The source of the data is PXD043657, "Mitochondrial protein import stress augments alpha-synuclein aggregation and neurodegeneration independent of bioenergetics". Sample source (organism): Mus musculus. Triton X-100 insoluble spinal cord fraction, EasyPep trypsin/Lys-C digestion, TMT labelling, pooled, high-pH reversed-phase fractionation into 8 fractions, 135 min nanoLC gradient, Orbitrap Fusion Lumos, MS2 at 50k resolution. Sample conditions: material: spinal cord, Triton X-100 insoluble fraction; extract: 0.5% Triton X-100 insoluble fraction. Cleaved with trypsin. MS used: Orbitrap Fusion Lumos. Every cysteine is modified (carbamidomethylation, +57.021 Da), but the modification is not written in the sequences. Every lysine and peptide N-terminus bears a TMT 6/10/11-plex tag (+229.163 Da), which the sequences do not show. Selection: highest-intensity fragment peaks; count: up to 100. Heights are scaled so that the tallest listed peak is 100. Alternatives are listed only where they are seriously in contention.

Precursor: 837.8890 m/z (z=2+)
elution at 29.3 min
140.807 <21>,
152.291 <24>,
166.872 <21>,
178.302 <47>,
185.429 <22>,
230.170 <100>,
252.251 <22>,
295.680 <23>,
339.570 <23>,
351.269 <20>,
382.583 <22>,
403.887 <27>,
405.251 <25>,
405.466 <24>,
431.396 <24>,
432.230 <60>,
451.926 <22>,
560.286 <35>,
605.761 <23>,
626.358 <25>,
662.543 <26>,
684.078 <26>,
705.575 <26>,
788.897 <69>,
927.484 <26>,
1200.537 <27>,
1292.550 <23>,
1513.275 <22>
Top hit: SNEGM[+15.9949]NCM[+15.9949]NK 0.60
Precursor neutral mass: 1673.763 Da
Fragment assignments:
ion	m/z
b3	560.286
intact tag	230.170